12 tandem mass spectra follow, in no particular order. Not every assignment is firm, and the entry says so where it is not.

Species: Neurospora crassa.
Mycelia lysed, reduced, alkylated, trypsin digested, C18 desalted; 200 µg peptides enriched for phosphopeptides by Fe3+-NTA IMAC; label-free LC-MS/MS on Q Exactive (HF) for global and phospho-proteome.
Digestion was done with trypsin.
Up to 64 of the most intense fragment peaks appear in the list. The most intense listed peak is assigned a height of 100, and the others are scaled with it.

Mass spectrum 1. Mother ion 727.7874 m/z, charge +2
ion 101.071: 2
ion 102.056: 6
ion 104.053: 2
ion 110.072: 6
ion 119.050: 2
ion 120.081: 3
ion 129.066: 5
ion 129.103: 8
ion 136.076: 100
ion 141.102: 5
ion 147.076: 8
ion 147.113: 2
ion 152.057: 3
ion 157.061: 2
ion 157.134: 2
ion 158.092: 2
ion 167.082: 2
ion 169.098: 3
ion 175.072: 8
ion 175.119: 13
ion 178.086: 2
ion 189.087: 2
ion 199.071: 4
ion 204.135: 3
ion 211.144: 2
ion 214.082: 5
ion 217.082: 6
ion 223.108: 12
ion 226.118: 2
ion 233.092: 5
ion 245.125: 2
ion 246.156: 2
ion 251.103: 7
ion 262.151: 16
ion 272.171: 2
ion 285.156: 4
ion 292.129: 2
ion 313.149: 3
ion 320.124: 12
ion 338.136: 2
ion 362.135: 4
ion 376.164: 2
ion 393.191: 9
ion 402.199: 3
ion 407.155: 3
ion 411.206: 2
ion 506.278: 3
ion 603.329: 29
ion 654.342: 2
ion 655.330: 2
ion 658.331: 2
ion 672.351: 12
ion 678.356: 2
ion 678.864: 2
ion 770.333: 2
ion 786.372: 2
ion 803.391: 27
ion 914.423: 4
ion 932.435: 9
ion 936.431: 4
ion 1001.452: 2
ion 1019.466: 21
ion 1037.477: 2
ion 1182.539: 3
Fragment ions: 175.119 is y(1), 262.151 is y(2), 393.191 is y(3), 506.278 is y(4), 603.329 is y(5), 770.333 is y(6), 175.072 is b(2), 338.136 is b(3), 158.092 is y(1)-NH3, 245.125 is y(2)-NH3, 376.164 is y(3)-NH3, 672.351 is y(6)-H3PO4, 803.391 is y(7)-H3PO4, 402.199 is y(7)-H3PO4^2+, 932.435 is y(8)-H3PO4, 1019.466 is y(9)-H3PO4, 1182.539 is y(10)-H3PO4, 157.061 is b(2)-H2O, 320.124 is b(3)-H2O, 407.155 is b(4)-H2O, 147.076 is a(2), 189.087 is int. SE-CO, 199.071 is int. SE-H2O, 211.144 is int. PL, 217.082 is int. SE, 223.108 is int. SY-CO, 233.092 is int. SY-H2O, 251.103 is int. SY, 102.056 is immonium E, 104.053 is immonium M, 136.076 is immonium Y
Proposed sequence: SSYSEMS[+79.9663]PLMSR, 99%
Matched intensity: 78% | Source protein: Nitrogen metabolite repression protein nmr (nmr, P23762) | Protein's organism: Neurospora crassa

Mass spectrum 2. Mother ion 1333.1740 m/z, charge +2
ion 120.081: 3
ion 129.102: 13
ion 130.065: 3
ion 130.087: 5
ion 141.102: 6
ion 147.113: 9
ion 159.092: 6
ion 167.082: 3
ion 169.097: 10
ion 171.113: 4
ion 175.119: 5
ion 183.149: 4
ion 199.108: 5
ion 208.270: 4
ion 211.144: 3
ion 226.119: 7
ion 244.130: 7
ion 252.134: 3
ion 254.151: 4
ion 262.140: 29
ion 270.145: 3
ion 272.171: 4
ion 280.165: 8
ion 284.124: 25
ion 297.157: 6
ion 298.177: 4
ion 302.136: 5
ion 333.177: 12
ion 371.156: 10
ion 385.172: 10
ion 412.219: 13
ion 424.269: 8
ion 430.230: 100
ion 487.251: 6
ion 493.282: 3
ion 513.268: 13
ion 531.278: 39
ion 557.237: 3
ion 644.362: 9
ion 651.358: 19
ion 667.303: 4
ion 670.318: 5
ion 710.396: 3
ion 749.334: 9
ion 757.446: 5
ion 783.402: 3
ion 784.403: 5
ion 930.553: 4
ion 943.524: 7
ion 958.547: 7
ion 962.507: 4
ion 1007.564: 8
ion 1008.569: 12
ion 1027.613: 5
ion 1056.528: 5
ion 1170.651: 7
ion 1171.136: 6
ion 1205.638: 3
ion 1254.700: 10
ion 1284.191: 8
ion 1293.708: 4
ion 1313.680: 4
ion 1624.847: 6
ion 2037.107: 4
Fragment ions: 147.113 is y(1), 262.140 is y(2), 333.177 is y(3), 430.230 is y(4), 531.278 is y(5), 644.362 is y(6), 757.446 is y(7), 943.524 is y(8), 1313.680 is y(12), 1170.651 is y(22)^2+, 749.334 is b(7), 1056.528 is b(10), 129.102 is y(1)-H2O, 130.087 is y(1)-NH3, 244.130 is y(2)-H2O, 412.219 is y(4)-H2O, 513.268 is y(5)-H2O, 651.358 is b(7)-H3PO4, 958.547 is b(10)-H3PO4, 1254.700 is b(13)-H3PO4, 1624.847 is b(17)-H3PO4, 962.507 is b(19)-H3PO4^2+, 2037.107 is b(20)-H3PO4, 1284.191 is prec-H3PO4^2+, 141.102 is int. PA-CO, 169.097 is int. PA, 171.113 is int. LG, 183.149 is int. PL-CO, 199.108 is int. PT, 211.144 is int. PL, 226.119 is int. QP, 252.134 is int. TPA-H2O, 270.145 is int. TPA, 284.124 is int. PAD, 297.157 is int. PAQ, 371.156 is int. PTGD, 385.172 is int. TPAD, 424.269 is int. PLGR, 557.237 is int. PTGDW, 670.318 is int. PTGDWL, 159.092 is immonium W
Proposed sequence: TGS[+79.9663]PLGRPPLPAQPTGDWLITPADK, 55% or T[+79.9663]GSPLGRPPLPAQPTGDWLITPADK, 45%
Same sequence; the site is what is uncertain.
Source protein: EF hand domain-containing protein (NCU09469, Q7SC12) | Protein's organism: Neurospora crassa

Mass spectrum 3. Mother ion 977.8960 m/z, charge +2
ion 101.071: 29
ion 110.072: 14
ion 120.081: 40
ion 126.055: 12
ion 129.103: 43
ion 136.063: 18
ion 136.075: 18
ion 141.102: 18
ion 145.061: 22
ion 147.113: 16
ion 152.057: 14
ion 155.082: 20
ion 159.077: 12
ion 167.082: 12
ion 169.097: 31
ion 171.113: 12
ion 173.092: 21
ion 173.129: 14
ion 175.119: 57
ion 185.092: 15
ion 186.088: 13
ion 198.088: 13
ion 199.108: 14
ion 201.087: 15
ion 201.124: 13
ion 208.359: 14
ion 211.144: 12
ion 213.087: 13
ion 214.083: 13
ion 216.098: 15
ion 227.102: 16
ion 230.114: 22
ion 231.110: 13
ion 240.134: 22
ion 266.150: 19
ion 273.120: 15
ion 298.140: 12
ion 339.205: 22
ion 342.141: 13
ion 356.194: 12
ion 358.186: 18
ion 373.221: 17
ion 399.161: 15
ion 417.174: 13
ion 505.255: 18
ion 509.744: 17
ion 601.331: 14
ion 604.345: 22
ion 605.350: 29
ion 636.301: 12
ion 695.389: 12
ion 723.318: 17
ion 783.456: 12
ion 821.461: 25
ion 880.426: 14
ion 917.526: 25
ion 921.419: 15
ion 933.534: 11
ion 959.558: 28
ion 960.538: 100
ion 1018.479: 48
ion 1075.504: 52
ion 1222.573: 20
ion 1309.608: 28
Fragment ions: 175.119 is y(1), 145.061 is b(2), 417.174 is b(5), 358.186 is y(3)-H3PO4, 505.255 is y(4)-H3PO4, 636.301 is y(5)-H3PO4, 723.318 is y(6)-H3PO4, 921.419 is y(8)-H3PO4, 1018.479 is y(9)-H3PO4, 509.744 is y(9)-H3PO4^2+, 1075.504 is y(10)-H3PO4, 1222.573 is y(11)-H3PO4, 1309.608 is y(12)-H3PO4, 214.083 is b(3)-H2O, 342.141 is b(4)-H2O, 399.161 is b(5)-H2O, 273.120 is int. GSQ, 101.071 is immonium Q, 120.081 is immonium F
Proposed sequence: SGSQGMSFGPPTSMFNS[+79.9663]R, 99%
Matched intensity: 35% | Source protein: MIF4G domain-containing protein (NCU07868, U9WGE0) | Protein's organism: Neurospora crassa

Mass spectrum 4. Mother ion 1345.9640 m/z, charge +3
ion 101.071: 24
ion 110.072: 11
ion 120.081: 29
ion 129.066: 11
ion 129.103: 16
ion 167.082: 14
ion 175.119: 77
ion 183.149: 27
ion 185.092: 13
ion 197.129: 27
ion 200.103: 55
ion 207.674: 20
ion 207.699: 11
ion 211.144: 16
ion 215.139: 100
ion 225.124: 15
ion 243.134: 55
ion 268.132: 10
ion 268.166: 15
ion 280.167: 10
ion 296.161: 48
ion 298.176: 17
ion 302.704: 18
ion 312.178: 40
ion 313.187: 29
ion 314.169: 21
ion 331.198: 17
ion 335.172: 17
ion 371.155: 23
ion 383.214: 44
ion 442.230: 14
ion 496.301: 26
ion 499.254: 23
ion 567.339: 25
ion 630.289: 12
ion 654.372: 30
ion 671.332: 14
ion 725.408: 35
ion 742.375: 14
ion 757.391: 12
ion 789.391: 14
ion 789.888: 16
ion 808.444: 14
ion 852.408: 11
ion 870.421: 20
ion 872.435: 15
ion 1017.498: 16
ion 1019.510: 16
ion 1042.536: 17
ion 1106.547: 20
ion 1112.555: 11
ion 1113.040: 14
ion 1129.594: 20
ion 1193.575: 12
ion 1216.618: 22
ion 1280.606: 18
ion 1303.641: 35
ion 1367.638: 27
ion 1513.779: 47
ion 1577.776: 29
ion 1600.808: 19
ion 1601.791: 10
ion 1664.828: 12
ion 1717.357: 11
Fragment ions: 175.119 is y(1), 312.178 is y(2), 383.214 is y(3), 496.301 is y(4), 567.339 is y(5), 654.372 is y(6), 725.408 is y(7), 872.435 is y(8), 1019.510 is y(9), 1106.547 is y(10), 1193.575 is y(11), 1280.606 is y(12), 1367.638 is y(13), 1577.776 is y(15), 789.391 is y(15)^2+, 1664.828 is y(16), 1113.040 is y(21)^2+, 243.134 is b(2), 314.169 is b(3), 442.230 is b(4), 1112.555 is b(11), 808.444 is y(8)-CH4SO, 1303.641 is y(13)-CH4SO, 1513.779 is y(15)-CH4SO, 757.391 is y(15)-CH4SO^2+, 1600.808 is y(16)-CH4SO, 225.124 is b(2)-H2O, 296.161 is b(3)-H2O, 215.139 is a(2), 167.082 is int. PS-H2O, 183.149 is int. PI-CO, 185.092 is int. PS, 200.103 is int. AQ, 211.144 is int. PI, 280.167 is int. SPI-H2O, 298.176 is int. SPI, 313.187 is int. IAQ, 371.155 is int. PTGD, 499.254 is int. PTGDK, 101.071 is immonium Q, 110.072 is immonium H, 120.081 is immonium F, 789.888 is y(15)^2+ isotope
Proposed sequence: EIAQPTGDKTAAQFSVS[+79.9663]PSTFQSPISSSSFM[+15.9949]ASALAHR, 60% or EIAQPTGDKTAAQFS[+79.9663]VSPSTFQSPISSSSFM[+15.9949]ASALAHR, 30%
Same sequence; the site is what is uncertain.
Source protein: 2-oxoglutarate reductase (NCU01439, Q7RWH3) | Protein's organism: Neurospora crassa

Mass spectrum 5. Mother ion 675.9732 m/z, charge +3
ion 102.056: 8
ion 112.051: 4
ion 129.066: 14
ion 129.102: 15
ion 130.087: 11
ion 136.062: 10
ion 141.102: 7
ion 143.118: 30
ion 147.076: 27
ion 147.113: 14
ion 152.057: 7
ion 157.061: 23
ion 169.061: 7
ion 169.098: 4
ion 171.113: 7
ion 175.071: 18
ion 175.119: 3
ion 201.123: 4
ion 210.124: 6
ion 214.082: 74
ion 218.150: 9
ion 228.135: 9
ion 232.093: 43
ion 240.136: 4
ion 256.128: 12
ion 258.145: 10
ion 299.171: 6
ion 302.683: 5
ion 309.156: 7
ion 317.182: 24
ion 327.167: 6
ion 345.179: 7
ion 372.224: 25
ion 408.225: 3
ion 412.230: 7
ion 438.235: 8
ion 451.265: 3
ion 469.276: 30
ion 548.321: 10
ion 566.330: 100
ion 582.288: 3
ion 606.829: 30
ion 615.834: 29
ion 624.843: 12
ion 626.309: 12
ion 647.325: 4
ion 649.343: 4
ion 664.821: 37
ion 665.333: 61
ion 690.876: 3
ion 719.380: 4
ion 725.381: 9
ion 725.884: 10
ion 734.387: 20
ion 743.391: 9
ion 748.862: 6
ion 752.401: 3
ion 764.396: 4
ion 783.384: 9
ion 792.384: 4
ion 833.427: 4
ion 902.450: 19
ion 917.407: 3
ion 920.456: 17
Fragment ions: 147.113 is y(1), 218.150 is y(2), 372.224 is y(4), 469.276 is y(5), 566.330 is y(6), 917.407 is y(9), 664.821 is y(13)^2+, 175.071 is b(2), 232.093 is b(3), 345.179 is b(4), 129.102 is y(1)-H2O, 130.087 is y(1)-NH3, 201.123 is y(2)-NH3, 258.145 is y(3)-NH3, 615.834 is y(13)-H3PO4^2+, 748.862 is y(15)-H3PO4^2+, 792.384 is y(16)-H3PO4^2+, 157.061 is b(2)-H2O, 214.082 is b(3)-H2O, 327.167 is b(4)-H2O, 147.076 is a(2), 317.182 is a(4), 129.066 is int. GA, 141.102 is int. PA-CO, 143.118 is int. GL-CO, 169.098 is int. PA, 171.113 is int. GL, 256.128 is int. PAS, 412.230 is int. PASR
Proposed sequence: SSGLSS[+79.9663]VPASRPSS[+79.9663]PPPGAK, 80% or SSGLSS[+79.9663]VPASRPS[+79.9663]SPPPGAK, 15%
Same sequence; the site is what is uncertain.
Source protein: Nitrogen catabolic enzyme regulatory protein (nit-2, P19212) | Protein's organism: Neurospora crassa

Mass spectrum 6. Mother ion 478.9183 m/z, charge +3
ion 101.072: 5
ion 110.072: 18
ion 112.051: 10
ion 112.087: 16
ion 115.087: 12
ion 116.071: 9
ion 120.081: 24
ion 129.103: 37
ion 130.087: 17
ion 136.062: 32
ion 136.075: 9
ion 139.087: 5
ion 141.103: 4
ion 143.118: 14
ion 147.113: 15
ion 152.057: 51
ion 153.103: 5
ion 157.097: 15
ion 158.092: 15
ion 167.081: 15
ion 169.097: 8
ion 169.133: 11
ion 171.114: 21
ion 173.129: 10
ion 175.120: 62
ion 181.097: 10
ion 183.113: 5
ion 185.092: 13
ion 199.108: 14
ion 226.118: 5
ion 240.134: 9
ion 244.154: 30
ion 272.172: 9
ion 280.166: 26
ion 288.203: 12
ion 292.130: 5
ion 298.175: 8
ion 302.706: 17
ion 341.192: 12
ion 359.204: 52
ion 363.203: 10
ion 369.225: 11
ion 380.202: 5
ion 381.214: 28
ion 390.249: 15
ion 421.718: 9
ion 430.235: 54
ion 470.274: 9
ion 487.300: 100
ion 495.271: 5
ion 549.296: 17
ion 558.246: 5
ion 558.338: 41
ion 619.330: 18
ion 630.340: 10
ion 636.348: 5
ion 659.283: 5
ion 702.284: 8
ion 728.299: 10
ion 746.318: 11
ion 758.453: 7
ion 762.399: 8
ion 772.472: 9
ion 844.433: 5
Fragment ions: 147.113 is y(1), 390.249 is y(3), 487.300 is y(4), 244.154 is y(4)^2+, 558.338 is y(5), 758.453 is y(7), 199.108 is b(2), 298.175 is b(3), 129.103 is y(1)-H2O, 130.087 is y(1)-NH3, 470.274 is y(4)-NH3, 181.097 is b(2)-H2O, 280.166 is b(3)-H2O, 381.214 is b(4)-H3PO4, 659.283 is b(6)-H2O, 746.318 is b(7)-H2O, 171.114 is a(2), 341.192 is int. PSR, 112.087 is immonium R-NH3
Proposed sequence: TPVT[+79.9663]PTSIAPSRK, 80% or T[+79.9663]PVTPTSIAPSRK, 15%
Same sequence; the site is what is uncertain.
Source protein: Transmembrane protein (NCU03263, Q7SEG5) | Protein's organism: Neurospora crassa

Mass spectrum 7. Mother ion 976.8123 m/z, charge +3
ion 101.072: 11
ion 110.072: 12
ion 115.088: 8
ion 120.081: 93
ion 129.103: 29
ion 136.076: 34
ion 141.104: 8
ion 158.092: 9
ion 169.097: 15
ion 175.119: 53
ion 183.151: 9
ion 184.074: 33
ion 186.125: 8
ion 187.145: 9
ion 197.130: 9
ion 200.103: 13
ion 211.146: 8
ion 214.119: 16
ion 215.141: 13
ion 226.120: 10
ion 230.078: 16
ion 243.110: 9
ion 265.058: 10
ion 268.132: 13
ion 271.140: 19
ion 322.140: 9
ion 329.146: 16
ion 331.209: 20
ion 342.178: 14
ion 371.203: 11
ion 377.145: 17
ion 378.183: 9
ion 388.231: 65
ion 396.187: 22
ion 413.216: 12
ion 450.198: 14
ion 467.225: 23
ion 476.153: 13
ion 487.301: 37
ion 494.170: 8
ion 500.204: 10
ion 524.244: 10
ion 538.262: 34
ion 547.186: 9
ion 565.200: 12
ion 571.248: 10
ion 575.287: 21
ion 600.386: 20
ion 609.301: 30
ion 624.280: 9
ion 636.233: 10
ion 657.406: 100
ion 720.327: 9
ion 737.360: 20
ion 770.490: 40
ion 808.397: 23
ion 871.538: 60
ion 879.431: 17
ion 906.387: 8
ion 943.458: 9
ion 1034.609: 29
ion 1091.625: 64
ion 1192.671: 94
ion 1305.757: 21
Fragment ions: 175.119 is y(1), 331.209 is y(3), 388.231 is y(4), 487.301 is y(5), 600.386 is y(6), 657.406 is y(7), 770.490 is y(8), 871.538 is y(9), 1034.609 is y(10), 1091.625 is y(11), 1192.671 is y(12), 1305.757 is y(13), 265.058 is b(2), 494.170 is b(4), 565.200 is b(5), 636.233 is b(6), 158.092 is y(1)-NH3, 371.203 is y(4)-NH3, 268.132 is b(3)-H3PO4, 396.187 is b(4)-H3PO4, 476.153 is b(4)-H2O, 467.225 is b(5)-H3PO4, 547.186 is b(5)-H2O, 538.262 is b(6)-H3PO4, 609.301 is b(7)-H3PO4, 737.360 is b(8)-H3PO4, 808.397 is b(9)-H3PO4, 879.431 is b(10)-H3PO4, 186.125 is int. NV-CO, 187.145 is int. IT-CO, 197.130 is int. IT-H2O, 200.103 is int. QA, 214.119 is int. NV, 215.141 is int. IT, 230.078 is int. ND, 243.110 is int. AGN, 271.140 is int. QAA, 322.140 is int. TGY, 329.146 is int. VND, 342.178 is int. QAAA, 377.145 is int. NDF, 101.072 is immonium Q, 120.081 is immonium F, 136.076 is immonium Y
Proposed sequence: S[+79.9663]PTQAAAQAAGNVNDFITGYTLGLVGGVR, 90% or SPT[+79.9663]QAAAQAAGNVNDFITGYTLGLVGGVR, 10%
Same sequence; the site is what is uncertain.
Matched intensity: 82% | Source protein: choline-phosphate cytidylyltransferase (NCU03880, Q7RXH0) | Protein's organism: Neurospora crassa

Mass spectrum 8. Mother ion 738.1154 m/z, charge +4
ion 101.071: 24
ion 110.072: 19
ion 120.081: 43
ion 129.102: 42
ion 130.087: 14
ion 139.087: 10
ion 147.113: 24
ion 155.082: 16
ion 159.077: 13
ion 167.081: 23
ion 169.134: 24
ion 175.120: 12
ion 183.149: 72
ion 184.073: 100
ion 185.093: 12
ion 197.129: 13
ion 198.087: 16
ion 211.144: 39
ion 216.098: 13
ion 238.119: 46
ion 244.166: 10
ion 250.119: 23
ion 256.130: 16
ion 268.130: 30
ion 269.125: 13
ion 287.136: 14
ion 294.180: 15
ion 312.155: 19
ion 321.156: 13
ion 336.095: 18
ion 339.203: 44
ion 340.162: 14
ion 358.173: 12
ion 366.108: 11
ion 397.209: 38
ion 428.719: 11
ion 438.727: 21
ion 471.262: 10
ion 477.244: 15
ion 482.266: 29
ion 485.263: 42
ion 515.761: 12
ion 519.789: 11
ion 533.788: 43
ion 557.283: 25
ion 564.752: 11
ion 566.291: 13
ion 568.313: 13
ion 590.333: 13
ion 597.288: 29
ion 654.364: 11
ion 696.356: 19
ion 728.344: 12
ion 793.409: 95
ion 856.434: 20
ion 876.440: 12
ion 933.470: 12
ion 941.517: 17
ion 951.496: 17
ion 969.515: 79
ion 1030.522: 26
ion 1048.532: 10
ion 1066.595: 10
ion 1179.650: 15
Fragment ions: 147.113 is y(1), 294.180 is y(2), 482.266 is y(4), 597.288 is y(5), 696.356 is y(6), 793.409 is y(7), 397.209 is y(7)^2+, 564.752 is y(10)^2+, 856.434 is b(8), 428.719 is b(8)^2+, 969.515 is b(9), 485.263 is b(9)^2+, 533.788 is b(10)^2+, 1179.650 is b(11), 590.333 is b(11)^2+, 654.364 is b(12)^2+, 129.102 is y(1)-H2O, 130.087 is y(1)-NH3, 876.440 is y(8)-H3PO4, 438.727 is y(8)-H3PO4^2+, 933.470 is y(9)-H3PO4, 1030.522 is y(10)-H3PO4, 515.761 is y(10)-H3PO4^2+, 566.291 is y(11)-H3PO4^2+, 951.496 is b(9)-H2O, 941.517 is a(9), 155.082 is int. PG, 159.077 is int. SA, 167.081 is int. PS-H2O, 169.134 is int. PV-CO, 183.149 is int. LP-CO, 185.093 is int. PS, 197.129 is int. PV, 198.087 is int. QS-H2O, 211.144 is int. LP, 216.098 is int. QS, 238.119 is int. APS-H2O, 256.130 is int. APS, 269.125 is int. QSA-H2O, 287.136 is int. QSA, 312.155 is int. PVD, 336.095 is int. PGT[+79.9663], 339.203 is int. PIQ, 358.173 is int. QSAA, 568.313 is int. PIQSAA, 101.071 is immonium Q, 110.072 is immonium H, 120.081 is immonium F
Proposed sequence: KLGHSEFGLPIQSAAPSTPGT[+79.9663]PVDSTFK, 98%
Matched intensity: 79% | Source protein: Acetyl-CoA carboxylase (NCU08535, Q7SBL5) | Protein's organism: Neurospora crassa

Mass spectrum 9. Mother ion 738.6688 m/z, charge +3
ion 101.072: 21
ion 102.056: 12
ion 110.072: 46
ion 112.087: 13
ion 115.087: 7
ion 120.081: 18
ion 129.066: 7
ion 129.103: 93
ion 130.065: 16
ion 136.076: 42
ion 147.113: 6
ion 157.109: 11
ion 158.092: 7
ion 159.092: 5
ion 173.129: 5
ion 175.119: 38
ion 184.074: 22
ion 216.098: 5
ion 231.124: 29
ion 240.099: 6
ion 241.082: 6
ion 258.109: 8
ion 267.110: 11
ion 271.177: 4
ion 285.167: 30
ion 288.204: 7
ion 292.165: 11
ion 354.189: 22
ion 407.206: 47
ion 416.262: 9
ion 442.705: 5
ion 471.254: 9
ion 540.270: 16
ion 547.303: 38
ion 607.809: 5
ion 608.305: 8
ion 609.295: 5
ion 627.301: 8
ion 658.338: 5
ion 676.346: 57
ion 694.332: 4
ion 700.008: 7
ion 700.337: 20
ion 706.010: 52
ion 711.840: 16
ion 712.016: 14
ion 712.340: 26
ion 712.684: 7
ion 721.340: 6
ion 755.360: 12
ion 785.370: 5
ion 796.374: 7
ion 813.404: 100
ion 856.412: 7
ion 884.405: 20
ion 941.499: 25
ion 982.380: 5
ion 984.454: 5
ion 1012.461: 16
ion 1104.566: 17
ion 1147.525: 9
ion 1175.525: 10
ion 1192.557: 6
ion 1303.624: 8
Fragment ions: 175.119 is y(1), 288.204 is y(2), 416.262 is y(3), 547.303 is y(4), 676.346 is y(5), 813.404 is y(6), 407.206 is y(6)^2+, 941.499 is y(7), 471.254 is y(7)^2+, 1104.566 is y(8), 285.167 is b(2), 982.380 is b(7), 157.109 is y(1)-H2O, 158.092 is y(1)-NH3, 271.177 is y(2)-NH3, 658.338 is y(5)-H2O, 796.374 is y(6)-NH3, 607.809 is y(9)-H2O^2+, 608.305 is y(9)-NH3^2+, 354.189 is b(3)-H3PO4, 540.270 is b(4)-H3PO4, 627.301 is b(5)-H3PO4, 755.360 is b(6)-H3PO4, 884.405 is b(7)-H3PO4, 442.705 is b(7)-H3PO4^2+, 1012.461 is b(8)-H3PO4, 1175.525 is b(9)-H3PO4, 1303.624 is b(10)-H3PO4, 785.370 is b(12)-H3PO4^2+, 706.010 is prec-H3PO4^3+, 216.098 is int. SQ, 240.099 is int. QE-H2O, 258.109 is int. QE, 267.110 is int. HE, 292.165 is int. YK, 101.072 is immonium Q, 102.056 is immonium E, 110.072 is immonium H, 112.087 is immonium R-NH3, 136.076 is immonium Y, 159.092 is immonium W
Proposed sequence: RQS[+79.9663]WSQEQYKHEMQLR, 90% or RQSWS[+79.9663]QEQYKHEMQLR, 5%
Same sequence; the site is what is uncertain.
Matched intensity: 70% | Source protein: Uncharacterized protein (NCU11323, A7UWT3) | Protein's organism: Neurospora crassa

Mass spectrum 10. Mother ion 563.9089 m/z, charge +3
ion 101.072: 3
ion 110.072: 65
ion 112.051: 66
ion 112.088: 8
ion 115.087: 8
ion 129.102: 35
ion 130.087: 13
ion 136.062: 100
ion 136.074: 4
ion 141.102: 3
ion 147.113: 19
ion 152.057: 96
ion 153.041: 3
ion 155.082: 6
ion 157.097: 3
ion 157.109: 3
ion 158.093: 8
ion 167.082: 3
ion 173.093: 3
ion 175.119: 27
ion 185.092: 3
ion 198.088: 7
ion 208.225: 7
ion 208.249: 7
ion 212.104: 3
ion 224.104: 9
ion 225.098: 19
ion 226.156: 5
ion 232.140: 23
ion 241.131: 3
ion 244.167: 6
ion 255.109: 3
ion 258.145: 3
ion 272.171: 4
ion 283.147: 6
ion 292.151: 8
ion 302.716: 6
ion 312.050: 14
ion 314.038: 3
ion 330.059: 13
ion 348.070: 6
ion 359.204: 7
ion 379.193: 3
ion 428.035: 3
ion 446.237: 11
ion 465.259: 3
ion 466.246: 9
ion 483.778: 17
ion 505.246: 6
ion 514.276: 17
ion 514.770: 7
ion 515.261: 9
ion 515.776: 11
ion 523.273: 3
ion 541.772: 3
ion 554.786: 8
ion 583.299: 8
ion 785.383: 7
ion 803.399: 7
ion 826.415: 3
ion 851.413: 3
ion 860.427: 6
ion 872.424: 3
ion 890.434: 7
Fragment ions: 175.119 is y(1), 359.204 is y(3), 446.237 is y(4), 583.299 is y(5), 292.151 is y(5)^2+, 826.415 is y(8), 157.109 is y(1)-H2O, 158.093 is y(1)-NH3, 283.147 is y(5)-H2O^2+, 198.088 is b(3)-H3PO4, 101.072 is a(2), 110.072 is immonium H, 112.088 is immonium R-NH3
Proposed sequence: AGS[+79.9663]AHGTMASGVHSPSR, 45% or AGSAHGT[+79.9663]MASGVHSPSR, 35% or AGSAHGTMAS[+79.9663]GVHSPSR, 10%
Same sequence; the site is what is uncertain.
Source protein: AMI1 protein (eat-3, Q7SDY4) | Protein's organism: Neurospora crassa

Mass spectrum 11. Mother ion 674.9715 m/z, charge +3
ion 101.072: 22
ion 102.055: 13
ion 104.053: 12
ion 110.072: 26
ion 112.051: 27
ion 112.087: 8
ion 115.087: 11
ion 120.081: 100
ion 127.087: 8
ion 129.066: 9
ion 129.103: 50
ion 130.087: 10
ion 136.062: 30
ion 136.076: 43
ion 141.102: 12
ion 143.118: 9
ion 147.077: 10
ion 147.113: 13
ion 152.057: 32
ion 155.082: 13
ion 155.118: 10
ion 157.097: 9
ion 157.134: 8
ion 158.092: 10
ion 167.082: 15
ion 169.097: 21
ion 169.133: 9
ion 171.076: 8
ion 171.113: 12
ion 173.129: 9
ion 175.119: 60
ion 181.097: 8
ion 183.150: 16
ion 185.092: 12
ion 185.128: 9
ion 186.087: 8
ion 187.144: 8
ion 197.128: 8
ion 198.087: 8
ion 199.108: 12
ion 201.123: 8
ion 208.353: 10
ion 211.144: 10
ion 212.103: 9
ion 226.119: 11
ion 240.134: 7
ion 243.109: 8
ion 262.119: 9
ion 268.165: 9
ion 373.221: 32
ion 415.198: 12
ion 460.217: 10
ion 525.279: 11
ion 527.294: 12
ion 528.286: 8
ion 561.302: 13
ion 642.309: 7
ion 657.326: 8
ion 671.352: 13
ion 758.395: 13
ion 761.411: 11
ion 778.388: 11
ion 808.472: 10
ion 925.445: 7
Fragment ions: 175.119 is y(1), 373.221 is y(3), 561.302 is y(5), 211.144 is b(2), 268.165 is b(3), 528.286 is b(5), 778.388 is b(7), 925.445 is b(8), 158.092 is y(1)-NH3, 671.352 is y(7)-H2O, 183.150 is a(2), 642.309 is prec-H3PO4^3+, 415.198 is int. PGIM[+15.9949], 101.072 is immonium Q, 104.053 is immonium M, 112.087 is immonium R-NH3, 120.081 is immonium F, 136.076 is immonium Y
Proposed sequence: LPGIM[+15.9949]SYFNQS[+79.9663]GASTPTR, 60% or LPGIM[+15.9949]SYFNQSGAST[+79.9663]PTR, 20% or LPGIM[+15.9949]SYFNQSGAS[+79.9663]TPTR, 10% or other, 10%
Same sequence; the site is what is uncertain.
Source protein: non-specific serine/threonine protein kinase (stk-10, V5IQP2) | Protein's organism: Neurospora crassa

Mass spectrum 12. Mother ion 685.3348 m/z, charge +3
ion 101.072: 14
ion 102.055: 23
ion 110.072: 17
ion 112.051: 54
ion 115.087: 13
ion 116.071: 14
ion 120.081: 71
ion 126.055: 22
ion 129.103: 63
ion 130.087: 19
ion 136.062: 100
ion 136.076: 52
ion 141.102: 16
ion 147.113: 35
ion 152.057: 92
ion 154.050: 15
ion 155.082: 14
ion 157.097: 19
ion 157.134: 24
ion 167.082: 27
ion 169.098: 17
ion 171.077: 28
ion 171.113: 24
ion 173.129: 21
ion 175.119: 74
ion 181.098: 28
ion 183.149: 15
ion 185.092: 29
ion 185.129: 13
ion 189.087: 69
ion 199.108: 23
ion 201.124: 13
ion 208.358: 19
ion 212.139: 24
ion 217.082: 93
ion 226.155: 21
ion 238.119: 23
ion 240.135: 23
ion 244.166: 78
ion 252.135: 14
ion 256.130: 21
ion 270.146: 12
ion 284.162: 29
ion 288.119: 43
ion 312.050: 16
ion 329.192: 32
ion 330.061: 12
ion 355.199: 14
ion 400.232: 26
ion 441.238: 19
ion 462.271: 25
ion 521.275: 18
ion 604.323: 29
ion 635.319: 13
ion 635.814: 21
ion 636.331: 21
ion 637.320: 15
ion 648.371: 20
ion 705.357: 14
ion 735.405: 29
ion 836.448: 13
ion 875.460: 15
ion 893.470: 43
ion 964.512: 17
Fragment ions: 175.119 is y(1), 462.271 is y(4), 648.371 is y(6), 735.405 is y(7), 836.448 is y(8), 893.470 is y(9), 964.512 is y(10), 189.087 is b(2), 875.460 is y(9)-H2O, 171.077 is b(2)-H2O, 284.162 is b(3)-H2O, 636.331 is b(7)-H2O, 238.119 is int. PSA-H2O, 252.135 is int. PTA-H2O, 256.130 is int. PSA, 270.146 is int. PTA
Proposed sequence: TSLPSAPS[+79.9663]PTAAGTSSVSLSR, 55% or TSLPS[+79.9663]APSPTAAGTSSVSLSR, 20% or TSLPSAPSPT[+79.9663]AAGTSSVSLSR, 10% or other, 15%
Same sequence; the site is what is uncertain.
Source protein: Universal stress protein family domain-containing protein (NCU00004, Q7RYA1) | Protein's organism: Neurospora crassa